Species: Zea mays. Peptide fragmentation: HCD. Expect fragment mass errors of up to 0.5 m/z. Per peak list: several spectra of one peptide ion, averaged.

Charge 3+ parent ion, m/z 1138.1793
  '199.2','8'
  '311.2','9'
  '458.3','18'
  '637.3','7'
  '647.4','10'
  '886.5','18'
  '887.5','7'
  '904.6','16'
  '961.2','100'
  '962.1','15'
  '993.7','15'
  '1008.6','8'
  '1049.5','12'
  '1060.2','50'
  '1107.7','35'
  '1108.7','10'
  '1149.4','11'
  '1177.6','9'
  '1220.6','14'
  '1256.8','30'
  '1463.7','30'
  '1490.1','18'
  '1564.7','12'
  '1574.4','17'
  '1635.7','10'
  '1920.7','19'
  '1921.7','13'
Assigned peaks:
y9 1149.4
y10 +A 1220.6
y13 +GGE 1463.7
y15 +GD 1635.7
y18 +PST 1920.7
y18^2 961.2
y20^2 +PT 1060.2
y32^3 1049.5
b11 904.6
b11-H2O 886.5
a8 647.4
b11-H2O 13C 887.5
y18 13C 1921.7
Shortlist:
- VPAPAPAAAASMASTPTPSTGDGGEAEYEVSDDHR	low